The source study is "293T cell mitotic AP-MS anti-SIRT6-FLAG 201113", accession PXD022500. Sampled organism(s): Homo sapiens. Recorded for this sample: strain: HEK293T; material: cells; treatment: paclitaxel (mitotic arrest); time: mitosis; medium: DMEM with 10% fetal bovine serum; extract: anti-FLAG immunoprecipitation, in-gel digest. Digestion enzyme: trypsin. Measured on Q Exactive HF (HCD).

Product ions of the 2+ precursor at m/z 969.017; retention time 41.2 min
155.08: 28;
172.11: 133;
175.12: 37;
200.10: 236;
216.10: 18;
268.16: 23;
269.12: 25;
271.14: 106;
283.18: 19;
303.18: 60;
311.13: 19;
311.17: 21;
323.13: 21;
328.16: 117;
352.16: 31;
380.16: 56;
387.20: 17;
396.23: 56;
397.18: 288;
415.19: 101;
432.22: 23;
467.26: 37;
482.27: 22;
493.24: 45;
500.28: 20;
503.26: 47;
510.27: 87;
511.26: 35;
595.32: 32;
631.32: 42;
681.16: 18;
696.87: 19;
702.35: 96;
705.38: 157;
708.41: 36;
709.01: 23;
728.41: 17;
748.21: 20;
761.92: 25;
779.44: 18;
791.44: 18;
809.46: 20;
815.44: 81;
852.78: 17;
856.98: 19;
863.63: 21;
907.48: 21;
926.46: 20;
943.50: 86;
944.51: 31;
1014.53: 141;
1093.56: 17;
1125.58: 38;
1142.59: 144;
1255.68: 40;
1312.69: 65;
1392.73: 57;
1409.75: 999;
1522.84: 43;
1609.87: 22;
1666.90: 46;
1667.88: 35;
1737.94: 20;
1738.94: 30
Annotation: 1409.75 y13, 397.18 b5-H2O, 200.10 b2, 705.38 y13²⁺, 1142.59 y10, 1014.53 y9, 172.11 a2, 328.16 b4, 271.14 b3, 415.19 b5, 702.35 y6, 510.27 b6-H2O, 943.50 y8, 815.44 y7, 1312.69 y12, 303.18 y2, 1392.73 y13-NH3, 396.23 internal PGLQ, 503.26 y4, 1522.84 y14, 631.32 y5, 1255.68 y11, 1125.58 y10-NH3, 175.12 y1, 467.26 internal PGLQA, 595.32 internal PGLQAQ, 1738.94 y17+i, 155.08 internal PG, 761.92 y14²⁺, 268.16 internal LPG, 432.22 y3, 1609.87 y15, 1737.94 y17, 926.46 y8-NH3, 696.87 y13-NH3²⁺, 216.10 internal AGS, 387.20 a5
What it could be: {"(+57.02)-AAAGSLPGLQAQLAQAEQR": "70%"}